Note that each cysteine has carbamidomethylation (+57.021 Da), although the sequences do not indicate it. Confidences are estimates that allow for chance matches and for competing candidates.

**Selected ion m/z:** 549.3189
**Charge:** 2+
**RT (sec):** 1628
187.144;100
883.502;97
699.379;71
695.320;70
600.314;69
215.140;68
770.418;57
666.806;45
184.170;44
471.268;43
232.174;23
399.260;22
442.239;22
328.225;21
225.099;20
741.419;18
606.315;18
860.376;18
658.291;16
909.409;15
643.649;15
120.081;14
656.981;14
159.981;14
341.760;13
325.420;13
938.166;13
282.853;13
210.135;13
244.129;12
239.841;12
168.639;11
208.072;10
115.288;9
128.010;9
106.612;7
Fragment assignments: 471.27 [y5], 600.31 [y6], 699.38 [y7], 770.42 [y8], 883.50 [y9], 215.14 [b2], 328.23 [b3], 399.26 [b4], 187.14 [a2]
Peptide: TILAVQ[Deamidated]GPAAR
Match confidence: 0.99
Also possible: none in contention
Calculated monoisotopic mass: 1096.6241 Da; Precursor mass error: -0.7 ppm; Intensity explained: 52%; From protein: aminomethyltransferase (gcvT, A0A0D8FXL8); Protein positions: 135-145; Organism: Ferrimicrobium acidiphilum; Neutral mass: 1096.623 Da

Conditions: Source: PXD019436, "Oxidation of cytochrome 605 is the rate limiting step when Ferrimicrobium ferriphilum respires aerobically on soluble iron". The biological source of the sample is Ferrimicrobium acidiphilum DSM 19497. Sample conditions: strain: DSM 19497; material: cells. Peptides were generated by digestion with trypsin. The fragmentation method was HCD, and the measurements were made on Orbitrap Fusion.